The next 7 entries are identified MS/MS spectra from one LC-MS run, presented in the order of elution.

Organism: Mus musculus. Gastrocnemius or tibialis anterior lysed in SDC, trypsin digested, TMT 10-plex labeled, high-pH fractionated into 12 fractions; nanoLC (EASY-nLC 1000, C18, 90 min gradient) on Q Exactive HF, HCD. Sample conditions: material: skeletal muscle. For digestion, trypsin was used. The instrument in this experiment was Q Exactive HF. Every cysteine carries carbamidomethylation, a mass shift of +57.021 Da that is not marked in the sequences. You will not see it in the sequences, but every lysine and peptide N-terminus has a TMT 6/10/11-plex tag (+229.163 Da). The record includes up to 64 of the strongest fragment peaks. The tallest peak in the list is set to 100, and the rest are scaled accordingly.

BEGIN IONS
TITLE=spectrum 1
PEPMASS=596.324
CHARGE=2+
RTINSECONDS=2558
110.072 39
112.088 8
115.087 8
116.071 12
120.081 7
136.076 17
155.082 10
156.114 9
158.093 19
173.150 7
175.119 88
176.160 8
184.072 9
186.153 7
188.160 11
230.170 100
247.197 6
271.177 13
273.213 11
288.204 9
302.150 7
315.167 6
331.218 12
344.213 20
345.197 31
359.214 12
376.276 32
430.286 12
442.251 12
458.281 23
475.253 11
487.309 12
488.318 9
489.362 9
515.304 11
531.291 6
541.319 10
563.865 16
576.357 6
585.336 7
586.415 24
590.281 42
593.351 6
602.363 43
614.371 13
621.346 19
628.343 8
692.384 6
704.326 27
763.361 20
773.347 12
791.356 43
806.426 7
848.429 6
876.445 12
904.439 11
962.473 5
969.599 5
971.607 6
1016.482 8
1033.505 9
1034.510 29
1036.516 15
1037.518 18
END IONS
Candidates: {"NMDNSLLR": "99%"}
Bond coverage: 7 of 7; Measured neutral mass: 1190.633 Da
What each peak is:
mz,ion
112.088,R-NH3 immonium
158.093,y1-NH3
175.119,y1
230.170,tag ion
271.177,y2-NH3
288.204,y2
315.167,int(NSL)
344.213,b1
475.253,b2
488.318,y4
585.336,y5-NH3
590.281,b3
602.363,y5
704.326,b4
763.361,a5
773.347,b5-H2O
791.356,b5
848.429,y7
876.445,a6
904.439,b6

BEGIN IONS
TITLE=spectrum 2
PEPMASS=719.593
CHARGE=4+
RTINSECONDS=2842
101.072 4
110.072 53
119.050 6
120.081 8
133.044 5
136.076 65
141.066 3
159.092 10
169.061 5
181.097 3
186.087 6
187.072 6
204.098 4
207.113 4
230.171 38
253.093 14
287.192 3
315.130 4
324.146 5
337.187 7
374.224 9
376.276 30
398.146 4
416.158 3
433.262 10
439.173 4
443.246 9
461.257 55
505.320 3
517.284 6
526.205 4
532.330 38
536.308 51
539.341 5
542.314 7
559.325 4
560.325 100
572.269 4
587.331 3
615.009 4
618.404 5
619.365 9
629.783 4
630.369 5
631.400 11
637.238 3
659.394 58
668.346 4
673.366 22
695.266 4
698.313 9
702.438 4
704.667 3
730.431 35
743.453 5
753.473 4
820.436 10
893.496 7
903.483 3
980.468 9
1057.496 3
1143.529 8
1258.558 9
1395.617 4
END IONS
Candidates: {"GSSVVAYEGQSWHDYCFHCK": "99%"}
Bond coverage: 15 of 19; Measured neutral mass: 2874.343 Da
What each peak is:
mz,ion
101.072,Q immonium
110.072,H immonium
120.081,F immonium
133.044,C(cam) immonium
136.076,Y immonium
159.092,W immonium
169.061,int(EG-H2O)
186.087,int(GQ)
187.072,int(EG)
230.171,tag ion
253.093,int(HD)
287.192,b1
315.130,int(EGQ)
324.146,int(WH)
337.187,y3++
374.224,b2
376.276,y1
416.158,int(HDY)
433.262,a3
439.173,int(WHD)
443.246,b3-H2O
461.257,b3
526.205,int(SWHD)
532.330,a4
536.308,y2
542.314,b4-H2O
560.325,b4
572.269,y6++
629.783,y7++
631.400,a5
659.394,b5
673.366,y3
698.313,y8++
702.438,a6
730.431,b6
820.436,y4
893.496,b7
980.468,y5
1143.529,y6
1258.558,y7
1395.617,y8

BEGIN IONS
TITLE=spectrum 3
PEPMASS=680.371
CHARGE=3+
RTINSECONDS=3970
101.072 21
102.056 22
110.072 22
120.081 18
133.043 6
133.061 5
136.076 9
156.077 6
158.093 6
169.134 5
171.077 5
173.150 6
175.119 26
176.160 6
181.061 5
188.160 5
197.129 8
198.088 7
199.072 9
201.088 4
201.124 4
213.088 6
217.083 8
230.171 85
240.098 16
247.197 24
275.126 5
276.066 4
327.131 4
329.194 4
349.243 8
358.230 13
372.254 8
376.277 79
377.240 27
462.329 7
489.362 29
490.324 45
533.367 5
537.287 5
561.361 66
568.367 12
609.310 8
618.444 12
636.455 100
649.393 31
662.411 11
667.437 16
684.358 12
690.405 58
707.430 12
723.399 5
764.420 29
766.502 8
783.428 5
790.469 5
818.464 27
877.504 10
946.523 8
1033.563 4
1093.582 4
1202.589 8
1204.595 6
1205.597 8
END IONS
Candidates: {"FLAEQQSEIDCLK": "99%"}
Bond coverage: 12 of 12; Measured neutral mass: 2038.091 Da
What each peak is:
mz,ion
101.072,Q immonium
102.056,E immonium
120.081,F immonium
133.043,C(cam) immonium
199.072,int(SE-H2O)
201.088,int(AE)
217.083,int(SE)
230.171,tag ion
276.066,int(DC)
349.243,a1
376.277,y1
377.240,b1
462.329,a2
489.362,y2
490.324,b2
533.367,a3
561.361,b3
649.393,y3
662.411,a4
690.405,b4
764.420,y4
790.469,a5
818.464,b5
877.504,y5
946.523,b6
1033.563,b7
1093.582,y7

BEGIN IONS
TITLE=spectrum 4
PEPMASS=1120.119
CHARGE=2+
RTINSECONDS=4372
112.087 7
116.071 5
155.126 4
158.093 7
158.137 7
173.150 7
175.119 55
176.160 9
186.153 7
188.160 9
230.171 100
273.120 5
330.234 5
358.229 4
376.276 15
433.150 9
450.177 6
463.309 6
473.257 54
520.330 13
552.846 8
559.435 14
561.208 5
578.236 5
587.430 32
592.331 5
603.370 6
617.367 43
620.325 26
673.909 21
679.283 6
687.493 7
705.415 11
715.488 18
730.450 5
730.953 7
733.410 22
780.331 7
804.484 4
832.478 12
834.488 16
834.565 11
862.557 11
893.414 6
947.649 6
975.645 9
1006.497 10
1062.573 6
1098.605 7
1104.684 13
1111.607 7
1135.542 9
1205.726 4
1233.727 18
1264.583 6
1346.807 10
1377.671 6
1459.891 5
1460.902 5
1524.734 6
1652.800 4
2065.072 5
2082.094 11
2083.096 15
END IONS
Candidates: {"KQFLEELLTTQCDR": "99%"}
Bond coverage: 12 of 13; Measured neutral mass: 2238.223 Da
What each peak is:
mz,ion
112.087,R-NH3 immonium
158.093,y1-NH3
175.119,y1
230.171,tag ion
273.120,y2-NH3
433.150,y3-NH3
450.177,y3
559.435,a1
561.208,y4-NH3
578.236,y4
587.430,b1
673.909,b7++
679.283,y5
687.493,a2
715.488,b2
730.450,b8++
730.953,b8++ M+1
780.331,y6
834.565,a3
862.557,b3
893.414,y7
947.649,a4
975.645,b4
1006.497,y8
1104.684,b5
1111.607,parent-NH3++
1135.542,y9
1205.726,a6
1233.727,b6
1264.583,y10
1346.807,b7
1377.671,y11
1459.891,b8
1460.902,b8 M+1
1524.734,y12
1652.800,y13

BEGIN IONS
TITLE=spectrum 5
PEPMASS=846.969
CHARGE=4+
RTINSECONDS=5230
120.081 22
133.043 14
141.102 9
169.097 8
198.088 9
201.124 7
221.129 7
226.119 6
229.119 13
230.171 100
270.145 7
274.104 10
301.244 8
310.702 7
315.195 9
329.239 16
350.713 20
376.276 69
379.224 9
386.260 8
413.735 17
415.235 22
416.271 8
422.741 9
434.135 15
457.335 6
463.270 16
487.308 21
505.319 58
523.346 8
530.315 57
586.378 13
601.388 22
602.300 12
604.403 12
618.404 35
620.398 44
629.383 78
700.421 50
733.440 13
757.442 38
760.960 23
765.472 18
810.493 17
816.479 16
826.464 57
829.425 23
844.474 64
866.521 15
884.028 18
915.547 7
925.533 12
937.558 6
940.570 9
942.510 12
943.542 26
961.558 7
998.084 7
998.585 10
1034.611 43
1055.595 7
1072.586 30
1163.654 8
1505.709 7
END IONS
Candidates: {"VSNVAGSVECSADLFVKEPATFIEK": "99%"}
Bond coverage: 22 of 24; Measured neutral mass: 3383.847 Da
What each peak is:
mz,ion
120.081,F immonium
133.043,C(cam) immonium
141.102,int(PA-CO)
169.097,int(PA)
201.124,int(VE-CO)
229.119,int(VE)
230.171,tag ion
270.145,int(PAT)
274.104,int(SAD)
301.244,a1
329.239,b1
376.276,y1
416.271,b2
434.135,int(CSAD)
457.335,int(VK)
487.308,y2-H2O
505.319,y2
530.315,b3
586.378,int(VKE)
601.388,a4
604.403,int(FVK)
618.404,y3
629.383,b4
700.421,b5
757.442,b6
760.960,y9++
765.472,y4
810.493,y10++
816.479,a7
826.464,b7-H2O
844.474,b7
866.521,y5
884.028,y11++
915.547,a8
925.533,b8-H2O
937.558,y6
940.570,y12++
943.542,b8
998.084,y13++
998.585,y13++ M+1
1034.611,y7
1072.586,b9
1163.654,y8
1505.709,b13

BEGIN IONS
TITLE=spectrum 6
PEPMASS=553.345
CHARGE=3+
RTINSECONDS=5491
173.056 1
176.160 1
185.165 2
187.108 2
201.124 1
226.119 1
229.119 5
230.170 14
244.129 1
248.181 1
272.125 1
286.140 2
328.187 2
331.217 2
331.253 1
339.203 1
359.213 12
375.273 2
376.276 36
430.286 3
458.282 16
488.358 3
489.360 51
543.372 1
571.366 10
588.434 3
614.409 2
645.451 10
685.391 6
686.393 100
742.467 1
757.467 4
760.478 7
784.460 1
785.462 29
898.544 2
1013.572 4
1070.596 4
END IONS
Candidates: {"EVLDVLDGVLK": "99%"}
Bond coverage: 10 of 10; Measured neutral mass: 1657.013 Da
What each peak is:
mz,ion
173.056,int(DG)
201.124,int(LD-CO)
229.119,int(LD)
230.170,tag ion
272.125,int(DGV)
286.140,int(LDG)
328.187,int(VLD)
331.217,a1
359.213,b1
376.276,y1
430.286,a2
458.282,b2
489.360,y2
543.372,a3
571.366,b3
588.434,y3
645.451,y4
686.393,b4
742.467,y5-H2O
757.467,a5
760.478,y5
785.462,b5
898.544,b6
1013.572,b7
1070.596,b8

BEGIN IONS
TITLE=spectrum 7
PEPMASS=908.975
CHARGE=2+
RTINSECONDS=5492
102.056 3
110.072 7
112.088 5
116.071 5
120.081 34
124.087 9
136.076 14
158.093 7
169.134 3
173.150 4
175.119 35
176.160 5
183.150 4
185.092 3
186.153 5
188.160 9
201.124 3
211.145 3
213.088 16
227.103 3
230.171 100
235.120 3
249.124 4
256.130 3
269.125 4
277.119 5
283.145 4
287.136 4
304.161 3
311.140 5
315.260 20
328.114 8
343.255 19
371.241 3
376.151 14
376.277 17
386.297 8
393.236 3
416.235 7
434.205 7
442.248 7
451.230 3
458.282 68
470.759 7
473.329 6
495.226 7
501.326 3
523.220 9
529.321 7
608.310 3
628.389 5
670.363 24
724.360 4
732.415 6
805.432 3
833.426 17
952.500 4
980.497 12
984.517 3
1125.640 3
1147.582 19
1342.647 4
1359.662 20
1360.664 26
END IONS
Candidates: {"LDPDYFISSVFER": "99%"}
Bond coverage: 9 of 12; Measured neutral mass: 1815.935 Da
What each peak is:
mz,ion
102.056,E immonium
112.088,R-NH3 immonium
120.081,F immonium
136.076,Y immonium
158.093,y1-NH3
175.119,y1
185.092,int(DP-CO)
201.124,int(IS)
213.088,int(DP)
230.171,tag ion
249.124,int(FE-CO)
277.119,int(FE)
283.145,int(YF-CO)
287.136,y2-NH3
304.161,y2
311.140,int(YF)
315.260,a1
328.114,int(DPD)
343.255,b1
376.151,int(PDY)
434.205,y3-NH3
451.230,y3
458.282,b2
523.220,int(PDYF)
670.363,b4
724.360,y6
805.432,a5
833.426,b5
952.500,a6
980.497,b6
984.517,y8
1147.582,y9
1342.647,y11-NH3
1359.662,y11
1360.664,y11 M+1